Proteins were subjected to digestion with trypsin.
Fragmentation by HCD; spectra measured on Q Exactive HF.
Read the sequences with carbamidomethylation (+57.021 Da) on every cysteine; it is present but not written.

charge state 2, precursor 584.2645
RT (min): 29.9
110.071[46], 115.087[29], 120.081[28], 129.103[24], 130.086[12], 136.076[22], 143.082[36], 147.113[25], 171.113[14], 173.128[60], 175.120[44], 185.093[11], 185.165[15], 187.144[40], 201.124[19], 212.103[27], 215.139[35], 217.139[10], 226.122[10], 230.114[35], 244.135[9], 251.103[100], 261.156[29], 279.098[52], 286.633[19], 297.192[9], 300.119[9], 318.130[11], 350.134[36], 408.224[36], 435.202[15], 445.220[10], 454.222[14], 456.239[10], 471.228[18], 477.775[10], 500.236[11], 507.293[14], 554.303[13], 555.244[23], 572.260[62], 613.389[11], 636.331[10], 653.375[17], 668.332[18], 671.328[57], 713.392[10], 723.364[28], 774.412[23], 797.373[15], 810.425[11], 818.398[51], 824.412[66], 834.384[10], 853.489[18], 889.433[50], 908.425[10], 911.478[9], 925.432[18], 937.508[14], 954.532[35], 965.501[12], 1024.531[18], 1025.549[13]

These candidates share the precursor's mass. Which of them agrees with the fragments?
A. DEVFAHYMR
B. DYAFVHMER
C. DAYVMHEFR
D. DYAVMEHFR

Choice B (DYAFVHMER).

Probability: 0.99
Assigned peaks:
| m/z | ion |
|---|---|
| 110.071 | imm H |
| 120.081 | imm F |
| 136.076 | imm Y |
| 175.120 | y1 |
| 251.103 | a2 |
| 279.098 | b2 |
| 286.633 | y4++ |
| 350.134 | b3 |
| 435.202 | y3 |
| 445.220 | y7++ |
| 572.260 | y4 |
| 671.328 | y5 |
| 818.398 | y6 |
| 889.433 | y7 |